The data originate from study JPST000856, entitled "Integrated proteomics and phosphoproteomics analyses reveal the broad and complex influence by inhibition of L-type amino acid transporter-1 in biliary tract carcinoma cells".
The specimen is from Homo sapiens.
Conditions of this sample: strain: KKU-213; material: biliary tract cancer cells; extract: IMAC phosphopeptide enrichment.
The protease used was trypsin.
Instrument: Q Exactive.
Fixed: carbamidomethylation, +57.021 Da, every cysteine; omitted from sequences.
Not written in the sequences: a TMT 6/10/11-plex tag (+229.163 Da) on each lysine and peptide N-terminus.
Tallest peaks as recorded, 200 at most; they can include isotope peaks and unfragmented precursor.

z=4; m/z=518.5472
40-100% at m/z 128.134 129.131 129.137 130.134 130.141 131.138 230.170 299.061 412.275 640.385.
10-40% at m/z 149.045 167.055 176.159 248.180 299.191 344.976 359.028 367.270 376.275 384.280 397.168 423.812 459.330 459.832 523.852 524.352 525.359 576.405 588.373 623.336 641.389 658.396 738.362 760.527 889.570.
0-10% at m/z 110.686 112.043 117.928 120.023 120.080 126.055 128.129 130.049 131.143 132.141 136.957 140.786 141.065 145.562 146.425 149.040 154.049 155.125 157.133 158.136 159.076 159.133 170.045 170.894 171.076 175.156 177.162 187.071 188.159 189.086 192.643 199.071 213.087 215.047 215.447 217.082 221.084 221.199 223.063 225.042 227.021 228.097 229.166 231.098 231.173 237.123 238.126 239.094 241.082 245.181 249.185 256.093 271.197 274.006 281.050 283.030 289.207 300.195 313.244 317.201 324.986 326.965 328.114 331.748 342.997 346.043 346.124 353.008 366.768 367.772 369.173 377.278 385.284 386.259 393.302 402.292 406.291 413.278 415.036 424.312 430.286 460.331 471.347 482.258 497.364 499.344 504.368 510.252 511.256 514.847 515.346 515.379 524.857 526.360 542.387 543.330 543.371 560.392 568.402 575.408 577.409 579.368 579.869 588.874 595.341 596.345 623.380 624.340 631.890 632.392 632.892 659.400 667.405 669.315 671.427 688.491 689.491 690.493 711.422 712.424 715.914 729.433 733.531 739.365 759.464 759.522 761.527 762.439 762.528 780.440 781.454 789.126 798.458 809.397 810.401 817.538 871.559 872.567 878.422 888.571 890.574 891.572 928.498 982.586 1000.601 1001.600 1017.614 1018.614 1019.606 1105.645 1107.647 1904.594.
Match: S(ph)LLDASEEAIKK
Confidence: secure
Not ruled out: n/a
Modified residues: phosphorylation on S1
Precursor mass error: +0.7 ppm
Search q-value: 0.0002
Source protein: Vinculin (VCL, P18206)
Observed mass: 2070.160 Da
Peaks accounted for:
376.275,y1
733.531,y2
367.270,y2(2+)
245.181,y2(3+)
423.812,y3(2+)
459.330,y4(2+)
523.852,y5(2+)
588.373,y6(2+)
631.890,y7(2+)
667.405,y8(2+)
397.168,b1
510.252,b2
623.336,b3
738.362,b4
809.397,b5
514.847,y5-H2O(2+)
579.368,y6-H2O(2+)
623.380,y7-NH3(2+)
658.396,y8-H2O(2+)
715.914,y9-H2O(2+)
412.275,b2-H3PO4
640.385,b4-H3PO4
711.422,b5-H3PO4
798.458,b6-H3PO4
878.422,b6-H2O
369.173,a1
482.258,a2
595.341,a3
328.114,SEE-H2O internal
346.124,SEE internal
542.387,AIK internal
671.427,EAIK internal
230.170,tag ion
128.129,reporter
128.134,reporter
129.131,reporter
129.137,reporter
130.134,reporter
130.141,reporter
131.138,reporter
131.143,reporter
132.141,reporter M+1
231.173,tag ion M+1
367.772,y2(2+) M+1
377.278,y1 M+1
413.278,b2-H3PO4 M+1
424.312,y3(2+) M+1
459.832,y4(2+) M+1
460.331,y4(2+) M+2
511.256,b2 M+1
515.346,y5-H2O(2+) M+1
524.352,y5(2+) M+1
524.857,y5(2+) M+2
579.869,y6-H2O(2+) M+1
588.874,y6(2+) M+1
596.345,a3 M+1
624.340,b3 M+1
632.392,y7(2+) M+1
632.892,y7(2+) M+2
641.389,b4-H3PO4 M+1
712.424,b5-H3PO4 M+1
739.365,b4 M+1
810.401,b5 M+1